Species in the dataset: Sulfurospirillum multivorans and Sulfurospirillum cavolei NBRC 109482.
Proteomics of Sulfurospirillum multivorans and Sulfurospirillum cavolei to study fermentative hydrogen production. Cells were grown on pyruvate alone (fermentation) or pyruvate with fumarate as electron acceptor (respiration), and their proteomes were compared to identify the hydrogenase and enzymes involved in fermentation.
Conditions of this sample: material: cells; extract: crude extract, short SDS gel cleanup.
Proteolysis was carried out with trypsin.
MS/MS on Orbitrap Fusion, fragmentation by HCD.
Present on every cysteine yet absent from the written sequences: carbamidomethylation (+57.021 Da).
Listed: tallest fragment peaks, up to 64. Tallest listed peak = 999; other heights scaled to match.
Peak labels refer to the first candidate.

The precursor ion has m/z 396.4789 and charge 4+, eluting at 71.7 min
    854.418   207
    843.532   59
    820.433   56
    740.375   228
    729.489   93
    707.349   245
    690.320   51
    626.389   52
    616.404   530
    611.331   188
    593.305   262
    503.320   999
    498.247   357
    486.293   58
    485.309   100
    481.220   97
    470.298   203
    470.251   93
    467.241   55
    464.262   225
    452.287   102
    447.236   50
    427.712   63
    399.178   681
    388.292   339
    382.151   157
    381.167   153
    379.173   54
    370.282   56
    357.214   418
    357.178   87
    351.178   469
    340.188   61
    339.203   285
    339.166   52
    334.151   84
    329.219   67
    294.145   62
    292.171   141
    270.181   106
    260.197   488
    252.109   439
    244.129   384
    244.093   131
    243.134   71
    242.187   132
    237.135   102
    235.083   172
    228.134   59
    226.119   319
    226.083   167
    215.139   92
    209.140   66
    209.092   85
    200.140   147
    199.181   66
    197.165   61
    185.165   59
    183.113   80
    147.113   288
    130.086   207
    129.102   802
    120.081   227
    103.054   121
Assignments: 147.113 y(1), 260.197 y(2), 388.292 y(3), 503.320 y(4), 616.404 y(5), 729.489 y(6), 843.532 y(7), 399.178 b(3), 498.247 b(4), 611.331 b(5), 740.375 b(6), 854.418 b(7), 427.712 b(7)(2+), 129.102 y(1)-H2O, 130.086 y(1)-NH3, 242.187 y(2)-H2O, 370.282 y(3)-H2O, 485.309 y(4)-H2O, 486.293 y(4)-NH3, 381.167 b(3)-H2O, 382.151 b(3)-NH3, 481.220 b(4)-NH3, 470.251 a(4), 200.140 internal NL-CO, 209.140 internal HV-CO, 215.139 internal LE-CO, 226.083 internal EN-H2O, 228.134 internal NL, 237.135 internal HV, 243.134 internal LE, 244.093 internal EN, 244.129 internal DK, 252.109 internal NH, 339.166 internal LEN-H2O, 351.178 internal NHV, 357.178 internal LEN, 357.214 internal IDK, 464.262 internal NHVL, 470.298 internal LIDK, 120.081 immonium F
Putative IDs:
#1 FNHVLENLIDKLK, very strong
Chemical formula: C73H119N19O20 | Monoisotopic mass: 1581.8879 Da | Precursor mass error: -0.9 ppm | Share of listed intensity explained: 78% | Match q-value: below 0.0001 | Residues whose order the peaks leave open: F1-H3